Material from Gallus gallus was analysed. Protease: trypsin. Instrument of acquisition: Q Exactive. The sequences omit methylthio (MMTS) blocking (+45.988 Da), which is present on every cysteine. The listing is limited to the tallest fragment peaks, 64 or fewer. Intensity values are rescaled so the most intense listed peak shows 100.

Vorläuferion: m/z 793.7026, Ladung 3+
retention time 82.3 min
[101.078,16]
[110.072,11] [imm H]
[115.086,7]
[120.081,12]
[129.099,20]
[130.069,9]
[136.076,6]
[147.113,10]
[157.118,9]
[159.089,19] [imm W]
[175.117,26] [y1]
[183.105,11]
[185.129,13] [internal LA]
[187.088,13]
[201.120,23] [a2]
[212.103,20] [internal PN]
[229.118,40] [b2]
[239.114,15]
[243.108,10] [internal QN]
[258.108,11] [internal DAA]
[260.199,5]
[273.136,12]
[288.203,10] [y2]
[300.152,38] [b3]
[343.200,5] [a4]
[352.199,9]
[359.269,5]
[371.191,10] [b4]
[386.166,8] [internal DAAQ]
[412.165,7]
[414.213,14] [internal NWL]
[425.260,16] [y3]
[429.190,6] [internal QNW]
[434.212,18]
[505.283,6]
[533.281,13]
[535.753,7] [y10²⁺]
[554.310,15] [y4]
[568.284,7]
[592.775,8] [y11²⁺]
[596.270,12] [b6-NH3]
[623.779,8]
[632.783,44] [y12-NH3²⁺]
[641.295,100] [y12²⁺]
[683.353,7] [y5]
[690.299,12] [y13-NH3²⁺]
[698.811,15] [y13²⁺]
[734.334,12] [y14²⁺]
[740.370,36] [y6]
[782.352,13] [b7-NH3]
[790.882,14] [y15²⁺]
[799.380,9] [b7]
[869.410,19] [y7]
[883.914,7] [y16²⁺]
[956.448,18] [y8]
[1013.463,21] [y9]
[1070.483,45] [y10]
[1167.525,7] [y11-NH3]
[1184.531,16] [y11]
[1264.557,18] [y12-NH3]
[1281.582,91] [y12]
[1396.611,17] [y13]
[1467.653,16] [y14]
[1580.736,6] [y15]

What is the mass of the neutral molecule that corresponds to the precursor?
2378.086 Da = 3 × (m/z − 1.00728).

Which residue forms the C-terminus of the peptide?
Arginine (R).

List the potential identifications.
IDAAQNWLADPNGGSEGEEHIR
Certainty: high, 99%

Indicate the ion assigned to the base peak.
For m/z 641.295, the assignment is y12²⁺: the last 12 residues (PNGGSEGEEHIR), charge 2+.

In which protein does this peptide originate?
Vinculin (VCL, P12003), residues 388 to 409.